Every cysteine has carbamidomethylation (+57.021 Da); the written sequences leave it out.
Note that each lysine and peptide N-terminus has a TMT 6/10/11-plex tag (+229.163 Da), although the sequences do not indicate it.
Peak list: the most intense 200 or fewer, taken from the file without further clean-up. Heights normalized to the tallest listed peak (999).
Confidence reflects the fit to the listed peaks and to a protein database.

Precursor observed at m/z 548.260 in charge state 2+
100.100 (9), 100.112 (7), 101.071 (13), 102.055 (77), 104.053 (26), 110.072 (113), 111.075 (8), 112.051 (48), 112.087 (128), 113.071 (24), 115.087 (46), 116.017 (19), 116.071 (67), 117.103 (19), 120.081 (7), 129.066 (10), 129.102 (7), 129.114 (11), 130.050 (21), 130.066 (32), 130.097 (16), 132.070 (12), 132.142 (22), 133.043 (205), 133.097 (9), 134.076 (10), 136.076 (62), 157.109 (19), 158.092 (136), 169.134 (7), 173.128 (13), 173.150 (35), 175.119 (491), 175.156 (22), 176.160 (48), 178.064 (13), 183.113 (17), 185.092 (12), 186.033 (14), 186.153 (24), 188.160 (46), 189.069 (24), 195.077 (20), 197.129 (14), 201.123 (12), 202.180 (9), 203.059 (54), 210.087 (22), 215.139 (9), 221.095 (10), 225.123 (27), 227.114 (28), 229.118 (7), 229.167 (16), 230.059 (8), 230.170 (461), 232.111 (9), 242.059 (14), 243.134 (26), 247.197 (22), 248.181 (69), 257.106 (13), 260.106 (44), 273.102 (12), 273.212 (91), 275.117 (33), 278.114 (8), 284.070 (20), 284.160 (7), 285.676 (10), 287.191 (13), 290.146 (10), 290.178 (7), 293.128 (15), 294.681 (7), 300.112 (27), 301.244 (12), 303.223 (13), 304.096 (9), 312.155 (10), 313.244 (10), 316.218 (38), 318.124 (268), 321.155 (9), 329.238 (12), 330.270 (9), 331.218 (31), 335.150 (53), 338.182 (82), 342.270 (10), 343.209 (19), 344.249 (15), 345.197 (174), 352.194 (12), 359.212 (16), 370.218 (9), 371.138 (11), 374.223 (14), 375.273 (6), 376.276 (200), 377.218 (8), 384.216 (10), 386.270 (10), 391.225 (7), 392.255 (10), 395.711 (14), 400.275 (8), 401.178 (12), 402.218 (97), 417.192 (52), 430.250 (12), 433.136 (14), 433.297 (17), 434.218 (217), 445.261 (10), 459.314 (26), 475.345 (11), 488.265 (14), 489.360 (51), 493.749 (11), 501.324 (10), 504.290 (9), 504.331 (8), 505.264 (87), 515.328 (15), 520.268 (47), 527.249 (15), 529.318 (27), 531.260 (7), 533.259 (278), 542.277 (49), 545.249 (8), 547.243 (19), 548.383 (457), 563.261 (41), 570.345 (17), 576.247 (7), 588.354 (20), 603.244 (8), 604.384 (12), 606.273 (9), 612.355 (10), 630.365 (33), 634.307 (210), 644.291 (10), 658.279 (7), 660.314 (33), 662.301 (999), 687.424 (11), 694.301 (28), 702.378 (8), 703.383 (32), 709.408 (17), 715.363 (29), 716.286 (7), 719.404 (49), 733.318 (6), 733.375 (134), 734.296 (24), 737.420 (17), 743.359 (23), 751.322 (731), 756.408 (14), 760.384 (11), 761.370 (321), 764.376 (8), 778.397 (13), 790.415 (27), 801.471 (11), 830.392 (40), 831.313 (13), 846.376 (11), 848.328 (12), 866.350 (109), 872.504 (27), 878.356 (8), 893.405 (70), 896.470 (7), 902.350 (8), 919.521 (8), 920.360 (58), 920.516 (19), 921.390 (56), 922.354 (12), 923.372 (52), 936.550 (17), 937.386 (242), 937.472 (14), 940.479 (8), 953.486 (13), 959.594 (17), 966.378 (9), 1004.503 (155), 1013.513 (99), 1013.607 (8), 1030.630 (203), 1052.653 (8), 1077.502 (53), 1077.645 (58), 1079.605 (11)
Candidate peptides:
- DGMEVCR, firm
Modifications: only the fixed ones
Chemical formula: C40[13C]4H75N12[15N]O15S2
Theoretical neutral mass: 1094.5052 Da
Intensity explained: 53%
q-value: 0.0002
Order not fixed by the main ion series: none
Assigned peaks: {"175.119": "y1", "335.150": "y2", "434.218": "y3", "563.261": "y4", "694.301": "y5", "751.322": "y6", "345.197": "b1", "402.218": "b2", "533.259": "b3", "662.301": "b4", "761.370": "b5", "157.109": "y1-H2O", "158.092": "y1-NH3", "318.124": "y2-NH3", "417.192": "y3-NH3", "545.249": "y4-H2O", "733.318": "y6-H2O", "734.296": "y6-NH3", "644.291": "b4-H2O", "743.359": "b5-H2O", "374.223": "a2", "505.264": "a3", "634.307": "a4", "733.375": "a5", "189.069": "GM internal", "201.123": "EV-CO internal", "229.118": "EV internal", "232.111": "VC-CO internal", "260.106": "VC internal", "102.055": "imm. E", "104.053": "imm. M", "112.087": "imm. R-NH3", "129.114": "imm. R", "133.043": "imm. C(cam)", "230.170": "tag ion"}

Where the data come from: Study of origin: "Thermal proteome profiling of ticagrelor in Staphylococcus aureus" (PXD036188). Organism(s): Staphylococcus aureus. The sample: tmt mix: ticagrelor doses and temperatures (2D thermal proteome profiling). For digestion, trypsin was used. The experiment used Q Exactive as its mass spectrometer.